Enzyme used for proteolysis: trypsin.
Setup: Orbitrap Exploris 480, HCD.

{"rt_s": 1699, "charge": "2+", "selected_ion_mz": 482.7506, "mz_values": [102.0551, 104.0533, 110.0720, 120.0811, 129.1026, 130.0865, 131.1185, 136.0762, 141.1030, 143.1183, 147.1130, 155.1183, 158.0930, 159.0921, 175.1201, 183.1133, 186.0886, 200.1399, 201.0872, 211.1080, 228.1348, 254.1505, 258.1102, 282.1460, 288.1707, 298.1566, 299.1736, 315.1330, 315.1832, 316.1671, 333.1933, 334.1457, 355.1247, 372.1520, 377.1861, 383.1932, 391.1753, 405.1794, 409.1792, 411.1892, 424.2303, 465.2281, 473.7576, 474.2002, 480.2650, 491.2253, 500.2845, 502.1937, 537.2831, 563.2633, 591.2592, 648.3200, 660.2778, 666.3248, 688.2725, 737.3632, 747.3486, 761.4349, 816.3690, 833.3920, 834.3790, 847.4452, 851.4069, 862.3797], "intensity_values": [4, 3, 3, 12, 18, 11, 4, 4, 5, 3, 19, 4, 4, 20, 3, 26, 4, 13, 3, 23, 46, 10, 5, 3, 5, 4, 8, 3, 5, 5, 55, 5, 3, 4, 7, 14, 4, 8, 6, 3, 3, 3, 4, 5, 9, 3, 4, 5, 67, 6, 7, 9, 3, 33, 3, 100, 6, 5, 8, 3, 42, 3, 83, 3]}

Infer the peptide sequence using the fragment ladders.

Precursor: m/z 482.7506; charge: 2+; neutral mass: 963.487 Da.

Reading the y ions from the C-terminus, with water plus a proton (19.018) as the start:
y1 147.1130: +128.0952 = K
y2 333.1933: +186.0803 = W
y3 480.2650: +147.0717 = F
y4 537.2831: +57.0181 = G
y5 666.3248: +129.0417 = E
y6 737.3632: +71.0384 = A
y7 851.4069: +114.0437 = N
Mass difference, last y ion to MH+: 113.09 = L/I

b-ion series, N-terminus onward, starting at 1.007 (a proton):
b2 228.1348: +227.1275 = a gap (could be A + R, or L/I + N, or Q + V, in either order)
b3 299.1736: +71.0388 = A

With a calculated mass of 963.481 Da, LNAEGFWK is the matched peptide. The steps do not tell L from I, so the letters chosen there are not shown by the ladders.

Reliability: 99%
Marked peaks: imm. E (102.06); imm. F (120.08); y1-H2O (129.10); y1-NH3 (130.09); y1 (147.11); internal NA-CO (158.09); imm. W (159.09); internal NA (186.09); a2 (200.14); internal AE (201.09); b2-NH3 (211.11); b2 (228.13); internal AEG (258.11); b3-NH3 (282.15); b3 (299.17); internal NAE (315.13); y2-H2O (315.18); y2-NH3 (316.17); y2 (333.19); internal NAEG (372.15); internal GFW (391.18); internal AEGF (405.18); b4-NH3 (411.19); y3 (480.27); y4 (537.28); y5-H2O (648.32); y5 (666.32); y6 (737.36); y7-H2O (833.39); y7-NH3 (834.38); y7 (851.41)